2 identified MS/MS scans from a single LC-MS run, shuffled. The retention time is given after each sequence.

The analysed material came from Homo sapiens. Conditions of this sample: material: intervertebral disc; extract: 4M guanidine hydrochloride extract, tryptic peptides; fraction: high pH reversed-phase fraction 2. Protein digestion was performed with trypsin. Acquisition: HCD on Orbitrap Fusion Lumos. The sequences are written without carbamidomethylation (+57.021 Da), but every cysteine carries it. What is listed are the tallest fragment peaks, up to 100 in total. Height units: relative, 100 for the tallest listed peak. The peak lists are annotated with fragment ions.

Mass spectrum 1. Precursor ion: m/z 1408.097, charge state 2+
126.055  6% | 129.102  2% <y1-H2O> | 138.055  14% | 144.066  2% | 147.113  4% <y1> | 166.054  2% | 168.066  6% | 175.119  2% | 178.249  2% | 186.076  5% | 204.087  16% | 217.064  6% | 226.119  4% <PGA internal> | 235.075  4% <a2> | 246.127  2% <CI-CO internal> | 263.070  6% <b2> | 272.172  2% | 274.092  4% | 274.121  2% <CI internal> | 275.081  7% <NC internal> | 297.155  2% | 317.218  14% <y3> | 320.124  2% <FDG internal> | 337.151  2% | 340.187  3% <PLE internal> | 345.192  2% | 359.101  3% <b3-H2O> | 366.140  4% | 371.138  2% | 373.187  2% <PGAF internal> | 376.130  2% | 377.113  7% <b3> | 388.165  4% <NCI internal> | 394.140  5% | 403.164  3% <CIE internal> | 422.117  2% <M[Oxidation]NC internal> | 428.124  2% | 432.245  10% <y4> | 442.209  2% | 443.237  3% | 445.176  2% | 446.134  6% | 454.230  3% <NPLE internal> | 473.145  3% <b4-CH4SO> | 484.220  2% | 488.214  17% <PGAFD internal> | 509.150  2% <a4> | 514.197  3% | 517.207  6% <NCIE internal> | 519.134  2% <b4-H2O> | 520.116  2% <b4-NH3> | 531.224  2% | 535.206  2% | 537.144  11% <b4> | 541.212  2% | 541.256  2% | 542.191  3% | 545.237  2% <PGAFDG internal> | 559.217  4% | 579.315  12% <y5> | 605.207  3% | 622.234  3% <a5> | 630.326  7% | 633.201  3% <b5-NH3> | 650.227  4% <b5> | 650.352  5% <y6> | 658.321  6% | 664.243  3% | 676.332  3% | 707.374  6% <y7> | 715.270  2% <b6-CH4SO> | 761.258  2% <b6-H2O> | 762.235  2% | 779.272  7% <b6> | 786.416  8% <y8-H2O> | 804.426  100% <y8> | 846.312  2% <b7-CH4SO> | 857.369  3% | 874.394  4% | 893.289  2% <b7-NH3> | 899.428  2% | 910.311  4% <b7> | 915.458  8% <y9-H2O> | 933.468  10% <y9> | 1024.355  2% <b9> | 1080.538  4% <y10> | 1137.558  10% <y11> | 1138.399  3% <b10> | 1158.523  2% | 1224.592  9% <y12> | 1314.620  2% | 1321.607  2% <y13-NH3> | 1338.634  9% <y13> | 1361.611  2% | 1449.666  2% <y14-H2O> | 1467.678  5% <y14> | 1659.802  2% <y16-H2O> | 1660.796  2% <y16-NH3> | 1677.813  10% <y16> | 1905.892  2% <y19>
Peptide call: N[Deamidated]M[Oxidation]NCIEMGGNPLENSGFEPGAFDGLK (0.90); NM[Oxidation]N[Deamidated]CIEMGGNPLENSGFEPGAFDGLK (0.10)
The fragments leave the site open.
Elution time: 150.5 minutes

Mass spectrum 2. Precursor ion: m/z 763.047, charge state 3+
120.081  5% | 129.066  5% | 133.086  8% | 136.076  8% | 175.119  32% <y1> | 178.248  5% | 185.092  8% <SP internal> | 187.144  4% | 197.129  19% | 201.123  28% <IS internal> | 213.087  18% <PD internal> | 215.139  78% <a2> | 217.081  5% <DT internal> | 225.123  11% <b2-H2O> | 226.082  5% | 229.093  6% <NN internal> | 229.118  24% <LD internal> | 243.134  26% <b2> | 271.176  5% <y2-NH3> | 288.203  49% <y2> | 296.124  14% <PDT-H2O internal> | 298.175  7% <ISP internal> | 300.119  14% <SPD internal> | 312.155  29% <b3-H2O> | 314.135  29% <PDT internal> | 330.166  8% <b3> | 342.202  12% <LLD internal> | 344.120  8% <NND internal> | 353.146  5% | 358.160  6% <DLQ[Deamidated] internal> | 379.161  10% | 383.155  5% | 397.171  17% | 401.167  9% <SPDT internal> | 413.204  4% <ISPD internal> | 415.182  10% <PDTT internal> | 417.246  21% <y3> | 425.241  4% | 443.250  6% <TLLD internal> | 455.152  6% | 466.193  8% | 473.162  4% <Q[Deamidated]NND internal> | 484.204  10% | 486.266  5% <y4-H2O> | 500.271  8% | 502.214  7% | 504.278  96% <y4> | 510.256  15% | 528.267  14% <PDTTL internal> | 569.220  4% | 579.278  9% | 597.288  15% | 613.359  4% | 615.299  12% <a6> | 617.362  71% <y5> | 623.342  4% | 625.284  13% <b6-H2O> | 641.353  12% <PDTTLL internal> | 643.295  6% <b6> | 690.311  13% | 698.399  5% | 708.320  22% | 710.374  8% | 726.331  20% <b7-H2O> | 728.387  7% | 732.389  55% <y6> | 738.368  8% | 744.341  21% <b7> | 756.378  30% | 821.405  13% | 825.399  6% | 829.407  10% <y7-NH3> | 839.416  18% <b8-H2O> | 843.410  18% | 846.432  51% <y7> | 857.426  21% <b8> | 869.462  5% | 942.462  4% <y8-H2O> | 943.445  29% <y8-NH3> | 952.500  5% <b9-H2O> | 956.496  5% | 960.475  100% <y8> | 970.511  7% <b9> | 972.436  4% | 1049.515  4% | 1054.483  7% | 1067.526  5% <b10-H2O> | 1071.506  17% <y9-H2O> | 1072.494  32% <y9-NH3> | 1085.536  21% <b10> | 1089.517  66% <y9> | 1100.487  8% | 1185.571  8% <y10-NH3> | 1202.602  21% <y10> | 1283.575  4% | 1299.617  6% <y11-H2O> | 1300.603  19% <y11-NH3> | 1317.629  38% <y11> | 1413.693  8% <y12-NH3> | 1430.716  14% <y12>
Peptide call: EISPDTTLLDLQ[Deamidated]NNDISELR (0.98)
Elution time: 146.9 minutes